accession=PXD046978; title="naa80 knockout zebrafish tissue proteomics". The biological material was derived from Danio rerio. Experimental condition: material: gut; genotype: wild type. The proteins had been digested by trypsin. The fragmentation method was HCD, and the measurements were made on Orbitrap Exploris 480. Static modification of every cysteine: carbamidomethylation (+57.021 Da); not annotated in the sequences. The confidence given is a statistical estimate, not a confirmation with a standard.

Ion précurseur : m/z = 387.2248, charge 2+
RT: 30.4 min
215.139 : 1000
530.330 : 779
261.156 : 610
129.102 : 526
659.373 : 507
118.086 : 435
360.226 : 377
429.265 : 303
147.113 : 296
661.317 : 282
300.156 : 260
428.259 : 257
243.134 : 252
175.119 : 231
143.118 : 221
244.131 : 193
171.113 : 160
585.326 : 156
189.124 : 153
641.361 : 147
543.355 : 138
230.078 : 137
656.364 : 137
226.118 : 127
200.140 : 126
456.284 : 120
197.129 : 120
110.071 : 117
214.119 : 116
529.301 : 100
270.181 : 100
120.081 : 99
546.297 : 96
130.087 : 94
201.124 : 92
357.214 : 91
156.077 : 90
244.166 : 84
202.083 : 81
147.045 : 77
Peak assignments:
* 118.09 = y1
* 300.16 = y3-H2O
* 171.11 = y2-H2O
* 585.33 = b5
* 189.12 = y2
* 656.36 = b6
* 456.28 = b4
* 357.21 = b3
What it could be:
1. KEVVEAV	uncertain, 60%